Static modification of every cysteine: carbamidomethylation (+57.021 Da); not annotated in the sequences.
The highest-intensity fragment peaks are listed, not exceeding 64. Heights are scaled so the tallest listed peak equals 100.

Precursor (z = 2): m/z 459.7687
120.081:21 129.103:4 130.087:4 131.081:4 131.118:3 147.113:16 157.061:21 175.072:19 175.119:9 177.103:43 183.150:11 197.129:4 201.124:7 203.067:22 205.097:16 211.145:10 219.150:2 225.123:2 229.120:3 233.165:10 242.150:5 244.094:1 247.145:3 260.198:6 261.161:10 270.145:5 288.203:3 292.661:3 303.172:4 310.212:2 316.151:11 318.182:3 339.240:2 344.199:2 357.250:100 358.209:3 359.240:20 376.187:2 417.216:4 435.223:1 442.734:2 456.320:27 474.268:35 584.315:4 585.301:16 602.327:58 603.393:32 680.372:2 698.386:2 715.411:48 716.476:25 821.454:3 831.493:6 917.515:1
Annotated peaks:
147.113	y1 +K
260.198	y2 +I
357.250	y3 +P
456.320	y4 +V
603.393	y5 +F
716.476	y6 +L
831.493	y7 +D
203.067	b2 +SD
316.151	b3 +L
129.103	y1-H2O
130.087	y1-NH3
339.240	y3-H2O
175.072	a2
183.150	internal PI-CO
197.129	internal VP
201.124	internal DL-CO
211.145	internal PI
219.150	internal FV-CO
229.120	internal DL
233.165	internal LF-CO
247.145	internal FV
261.161	internal LF
310.212	internal VPI
344.199	internal FVP
376.187	internal DLF
120.081	Imm-F
What it could be: {"SDLFVPIK": "high, 99%"}
Mods: none
Chemical formula: C44H71N9O12
Monoisotopic mass: 917.5222 Da
Mass error: +0.7 ppm
Bonds covered: 7 of 7
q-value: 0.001
Protein: ethanolamine kinase (LOC113508323, A0A7E5X1P4)
Protein's organism: Trichoplusia ni
Neutral mass: 917.523 Da

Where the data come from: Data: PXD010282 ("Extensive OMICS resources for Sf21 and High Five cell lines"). The study's record names Spodoptera frugiperda and Trichoplusia ni. Sample details: strain: High Five; material: cells; extract: tryptic peptides, high pH reversed-phase prefractionated; method: MaxQuant Andromeda peak list, HCD FTMS. Protease: trypsin. Peaks come from MaxQuant's processed lists, in which most multiply charged fragments are given as 1+.